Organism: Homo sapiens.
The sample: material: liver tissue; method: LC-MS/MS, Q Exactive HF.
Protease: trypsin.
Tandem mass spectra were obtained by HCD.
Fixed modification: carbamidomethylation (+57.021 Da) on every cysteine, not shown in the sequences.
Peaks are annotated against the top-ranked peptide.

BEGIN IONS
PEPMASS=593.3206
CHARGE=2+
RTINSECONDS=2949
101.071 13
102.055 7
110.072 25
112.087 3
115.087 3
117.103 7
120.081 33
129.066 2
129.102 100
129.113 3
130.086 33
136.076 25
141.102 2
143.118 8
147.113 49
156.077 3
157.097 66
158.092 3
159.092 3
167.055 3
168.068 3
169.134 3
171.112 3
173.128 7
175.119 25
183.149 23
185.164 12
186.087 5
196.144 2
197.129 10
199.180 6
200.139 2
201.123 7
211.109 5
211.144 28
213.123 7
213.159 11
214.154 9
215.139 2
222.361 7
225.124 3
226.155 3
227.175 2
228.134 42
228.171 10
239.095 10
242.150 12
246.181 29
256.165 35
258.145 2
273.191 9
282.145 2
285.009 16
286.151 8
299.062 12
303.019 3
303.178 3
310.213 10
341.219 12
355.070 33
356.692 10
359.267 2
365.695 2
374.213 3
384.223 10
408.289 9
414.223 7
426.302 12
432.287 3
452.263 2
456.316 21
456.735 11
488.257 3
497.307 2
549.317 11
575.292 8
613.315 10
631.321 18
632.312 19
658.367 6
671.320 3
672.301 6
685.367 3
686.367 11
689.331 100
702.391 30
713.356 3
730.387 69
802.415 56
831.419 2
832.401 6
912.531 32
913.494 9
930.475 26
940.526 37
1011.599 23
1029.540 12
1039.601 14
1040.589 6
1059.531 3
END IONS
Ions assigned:
  101.071 immonium Q
  112.087 immonium R-NH3
  129.102 a1
  129.113 immonium R
  157.097 b1
  158.092 y1-NH3
  175.119 y1
  228.134 internal LGG
  228.171 a2
  256.165 b2
  286.151 y2-NH3
  303.178 y2
  341.219 internal VQL
  374.213 y3
  384.223 b3
  456.735 y9-H2O(2+)
  488.257 y4
  497.307 b4
  575.292 y5
  632.312 y6
  671.320 y7-H2O
  672.301 y7-NH3
  689.331 y7
  802.415 y8
  930.475 y9
  1029.540 y10
First choice: (carb)-IVQLGGSNAQR
Probability correct: 99%
Other candidates: none
PTMs: carbamylation on the N-terminus
Calculated mass: 1184.6262 Da
Precursor mass error: +0.4 ppm
Intensity explained: 40%
Bonds covered: 10 of 10
Organism: Homo sapiens